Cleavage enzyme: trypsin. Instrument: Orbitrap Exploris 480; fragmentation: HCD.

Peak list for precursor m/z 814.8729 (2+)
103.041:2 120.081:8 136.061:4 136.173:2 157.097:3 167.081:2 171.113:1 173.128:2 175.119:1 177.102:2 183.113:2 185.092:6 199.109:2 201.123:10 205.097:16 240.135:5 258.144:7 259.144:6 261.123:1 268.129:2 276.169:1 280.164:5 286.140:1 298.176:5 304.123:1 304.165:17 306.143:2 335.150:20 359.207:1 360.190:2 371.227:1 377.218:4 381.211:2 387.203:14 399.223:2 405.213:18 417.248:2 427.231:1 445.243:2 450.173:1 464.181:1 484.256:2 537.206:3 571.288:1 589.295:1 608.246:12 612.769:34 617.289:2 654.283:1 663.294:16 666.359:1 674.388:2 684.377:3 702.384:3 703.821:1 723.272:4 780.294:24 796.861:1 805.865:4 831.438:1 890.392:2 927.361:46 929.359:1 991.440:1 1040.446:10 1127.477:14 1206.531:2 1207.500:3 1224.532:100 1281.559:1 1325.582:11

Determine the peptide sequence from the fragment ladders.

Precursor m/z 814.8729 at 2+ works out to 1627.731 Da neutral mass.

Take water plus a proton (19.018) as the start and read the y series from the C-terminus:
y1 175.119: +156.101 = R
y2 335.150: +160.031 = C(+57.02)
y3 450.173: +115.023 = D
y4 537.206: +87.033 = S
y5 608.246: +71.040 = A
y6 723.272: +115.026 = D
y7 780.294: +57.022 = G
y8 927.361: +147.067 = F
y9 1040.446: +113.085 = L/I
y10 1127.477: +87.031 = S
y11 1224.532: +97.055 = P
y12 1325.582: +101.050 = T
From the end of the y ladder to the whole peptide (MH+): 303.16 = a gap that may be F + R (this step gives no order)

Beginning at a proton (1.007), read the b ions from the N-terminus:
b2 205.097: +204.090 = a gap that may be F + G (this step gives no order)
b3 304.165: +99.068 = V
b4 405.213: +101.048 = T
b6 589.295: +184.082 = a gap that may be P + S (this step gives no order)
b7 702.384: +113.089 = L/I

What the steps support is [204.090 Da]VTPSLFGDASDC(+57.02)R; they leave the rest open. L stands for leucine or isoleucine, which have the same mass.

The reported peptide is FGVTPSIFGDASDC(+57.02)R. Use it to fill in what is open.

Gap 204.090 -> FG (204.090)
The peptide's calculated mass is 1627.730 Da.

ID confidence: 99%
Annotated peaks:
  1224.532 y11
  927.361 y8
  612.769 y11++
  780.294 y7
  335.150 y2
  405.213 b4
  304.165 b3
  663.294 y12++
  205.097 b2
  1127.477 y10
  387.203 b4-H2O
  608.246 y5
  1325.582 y12
  1040.446 y9
  201.123 internal-VT
  120.081 imm(F)
  258.144 internal-GVT
  185.092 internal-PS
  280.164 internal-VTP-H2O
  240.135 internal-GVT-H2O
  298.176 internal-VTP
  377.218 a4
  723.272 y6
  805.865 precursor-H2O++
  684.377 b7-H2O
  537.206 y4
  702.384 b7
  157.097 internal-GV
  1207.500 y11-NH3
  199.109 internal-TP
  1206.531 y11-H2O
  173.128 internal-VT-CO
  183.113 internal-VT-H2O
  484.256 b5-H2O
  399.223 internal-TPSI
  674.388 a7
  445.243 internal-PSIF
  268.129 internal-TPS-H2O
  167.081 internal-PS-H2O
  177.102 a2
  617.289 internal-PSIFGD
  654.283 y12-H2O++
  571.288 b6-H2O
  286.140 internal-TPS
  450.173 y3
  175.119 y1
  464.181 y8++
  589.295 b6
  703.821 y13-H2O++
  276.169 a3
  831.438 b8-H2O
  171.113 internal-TP-CO